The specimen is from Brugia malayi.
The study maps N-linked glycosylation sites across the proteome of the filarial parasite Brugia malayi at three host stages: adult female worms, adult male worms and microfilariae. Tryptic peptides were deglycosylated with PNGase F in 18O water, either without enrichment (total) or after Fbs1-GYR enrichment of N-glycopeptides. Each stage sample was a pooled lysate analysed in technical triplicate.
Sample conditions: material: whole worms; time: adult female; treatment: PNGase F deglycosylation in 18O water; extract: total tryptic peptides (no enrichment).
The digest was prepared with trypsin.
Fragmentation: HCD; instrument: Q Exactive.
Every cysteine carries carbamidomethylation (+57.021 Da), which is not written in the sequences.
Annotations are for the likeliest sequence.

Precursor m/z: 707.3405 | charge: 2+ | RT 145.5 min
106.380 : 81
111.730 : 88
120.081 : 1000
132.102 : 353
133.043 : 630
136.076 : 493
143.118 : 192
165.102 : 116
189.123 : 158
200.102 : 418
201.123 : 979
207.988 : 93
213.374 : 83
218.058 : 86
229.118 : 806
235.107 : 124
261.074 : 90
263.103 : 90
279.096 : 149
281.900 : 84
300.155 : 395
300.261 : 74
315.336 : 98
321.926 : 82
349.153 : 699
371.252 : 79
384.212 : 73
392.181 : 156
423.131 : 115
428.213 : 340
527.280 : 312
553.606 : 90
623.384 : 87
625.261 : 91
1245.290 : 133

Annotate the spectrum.
- 132.102: y1 +L
- 189.123: y2 +G
- 349.153: y3 +C
- 229.118: b2 +DL
- 300.155: b3 +A
- 428.213: b4 +Q
- 527.280: b5 +V
- 201.123: a2
- 200.102: int AQ
- 218.058: int CG
- 235.107: int DF-CO
- 263.103: int DF
- 279.096: int YD
- 392.181: int LYD
- 423.131: int DFC
- 120.081: F immonium
- 133.043: C(cam) immonium
- 136.076: Y immonium

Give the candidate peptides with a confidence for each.
#1 DLAQVLYDFCGL (firm)

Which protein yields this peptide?
Glycogen [starch] synthase (Bma-gsy-1, A0A4E9FF67), residues 589 to 600; the same sequence is also encoded elsewhere (other genes: 1).

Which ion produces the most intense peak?
Identity of m/z 120.081: F immonium - the immonium ion of phenylalanine.

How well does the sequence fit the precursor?
The mass error is +1.3 ppm, as the calculated m/z is 707.3396.